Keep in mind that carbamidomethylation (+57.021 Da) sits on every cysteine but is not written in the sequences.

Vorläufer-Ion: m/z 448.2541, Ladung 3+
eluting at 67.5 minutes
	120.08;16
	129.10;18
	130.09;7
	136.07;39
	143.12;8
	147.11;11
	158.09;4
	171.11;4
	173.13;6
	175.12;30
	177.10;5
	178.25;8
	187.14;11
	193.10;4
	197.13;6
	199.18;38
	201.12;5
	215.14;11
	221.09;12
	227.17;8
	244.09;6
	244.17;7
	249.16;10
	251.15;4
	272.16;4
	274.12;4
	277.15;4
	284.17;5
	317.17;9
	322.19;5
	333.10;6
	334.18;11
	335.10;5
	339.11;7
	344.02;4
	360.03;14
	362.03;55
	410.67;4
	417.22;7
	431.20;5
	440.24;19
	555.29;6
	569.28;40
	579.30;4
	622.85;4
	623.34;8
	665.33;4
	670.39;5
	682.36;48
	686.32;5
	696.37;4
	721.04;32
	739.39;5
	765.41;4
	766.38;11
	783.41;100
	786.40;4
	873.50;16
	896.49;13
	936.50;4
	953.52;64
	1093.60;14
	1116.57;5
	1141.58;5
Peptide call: ILYGLTLEQHR (prob. 0.99)
Mods: none
Elemental formula: C61H99N17O17
Monoisotopic mass: 1341.7405 Da
Precursor error: -0.0 ppm
Bond coverage: 8 of 10
Precursor neutral mass: 1341.740 Da
Explained peaks: immonium Y at 136.07, int(GL-CO) at 143.12, y(1)-NH3 at 158.09, int(GL) at 171.11, y(1) at 175.12, int(LT-CO) at 187.14, int(YG-CO) at 193.10, int(LT-H2O) at 197.13, a(2) at 199.18, int(LT) at 215.14, int(YG) at 221.09, b(2) at 227.17, int(LY-CO) at 249.16, int(GLT) at 272.16, int(LY) at 277.15, int(LYG) at 334.18, y(3) at 440.24, y(4) at 569.28, y(5)-NH3 at 665.33, y(5) at 682.36, y(6)-NH3 at 766.38, y(6) at 783.41, y(7) at 896.49, y(8)-NH3 at 936.50, y(8) at 953.52, y(9) at 1116.57

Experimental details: Recorded for this sample: organism: Cuerna striata; material: spermatostyles (pooled from several males); extract: SDS-PAGE gel slice, in-gel tryptic digest; fraction: gel slice 2. Protein cleavage by trypsin. MS instrument: Orbitrap Fusion Lumos.